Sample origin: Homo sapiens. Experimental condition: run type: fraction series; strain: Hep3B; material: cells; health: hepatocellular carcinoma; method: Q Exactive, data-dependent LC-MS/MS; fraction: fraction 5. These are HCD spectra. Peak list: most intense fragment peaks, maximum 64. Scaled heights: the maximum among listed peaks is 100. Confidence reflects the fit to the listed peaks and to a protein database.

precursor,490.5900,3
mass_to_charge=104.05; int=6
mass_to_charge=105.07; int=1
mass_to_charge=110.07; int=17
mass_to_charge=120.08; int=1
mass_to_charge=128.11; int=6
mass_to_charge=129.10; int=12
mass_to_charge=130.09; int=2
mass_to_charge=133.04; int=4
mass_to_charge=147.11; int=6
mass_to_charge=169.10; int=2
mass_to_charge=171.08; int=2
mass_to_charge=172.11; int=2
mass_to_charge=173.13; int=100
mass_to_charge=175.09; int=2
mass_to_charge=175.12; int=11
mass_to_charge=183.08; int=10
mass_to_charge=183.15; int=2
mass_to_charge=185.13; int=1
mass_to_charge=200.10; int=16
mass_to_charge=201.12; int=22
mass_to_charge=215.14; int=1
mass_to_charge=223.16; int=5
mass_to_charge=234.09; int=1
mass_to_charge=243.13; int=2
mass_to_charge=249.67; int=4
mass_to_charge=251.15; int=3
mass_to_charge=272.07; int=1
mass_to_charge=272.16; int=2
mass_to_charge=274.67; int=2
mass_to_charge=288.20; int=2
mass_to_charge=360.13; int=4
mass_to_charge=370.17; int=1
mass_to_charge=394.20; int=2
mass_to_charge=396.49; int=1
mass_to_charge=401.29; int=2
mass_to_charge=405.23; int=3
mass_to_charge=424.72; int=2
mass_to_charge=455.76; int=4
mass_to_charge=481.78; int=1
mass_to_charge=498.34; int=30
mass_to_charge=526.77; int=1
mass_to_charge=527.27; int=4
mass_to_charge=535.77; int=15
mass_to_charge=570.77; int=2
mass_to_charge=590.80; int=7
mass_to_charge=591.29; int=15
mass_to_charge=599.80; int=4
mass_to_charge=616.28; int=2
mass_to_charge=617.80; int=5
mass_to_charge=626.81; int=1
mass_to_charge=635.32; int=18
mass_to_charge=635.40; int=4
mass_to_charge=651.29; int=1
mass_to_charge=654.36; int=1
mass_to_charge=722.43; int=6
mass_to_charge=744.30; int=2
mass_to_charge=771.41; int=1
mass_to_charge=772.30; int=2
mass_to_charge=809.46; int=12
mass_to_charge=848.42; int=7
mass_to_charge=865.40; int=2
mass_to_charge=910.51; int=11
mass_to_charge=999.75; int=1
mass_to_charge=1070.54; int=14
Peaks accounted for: y1+ +R = 175.12, y2+ +I = 288.20, y3+ +I = 401.29, y4+ +P = 498.34, y4++ = 249.67, y5+ +H = 635.40, y6+ +S = 722.43, y7+ +S = 809.46, y7++ = 405.23, y8+ +T = 910.51, y8++ = 455.76, y9+ +C(cam) = 1070.54, y9++ = 535.77, y10++ +Q = 599.80, y11++ +A = 635.32, b2+ +SI = 201.12, b3+ +A = 272.16, y9-H2O++ = 526.77, y9-NH3++ = 527.27, y10-H2O++ = 590.80, y10-NH3++ = 591.29, y11-NH3++ = 626.81, a2+ = 173.13, internal AQ-CO = 172.11, internal IA = 185.13, internal AQ = 200.10, internal AQC(cam) = 360.13, imm(H) = 110.07, imm(C(cam)) = 133.04
Call: SIAQC(cam)TSSHPIIR
Confidence: confident, 99%
Competing matches: nothing close
Elemental formula: C61H104N20O20S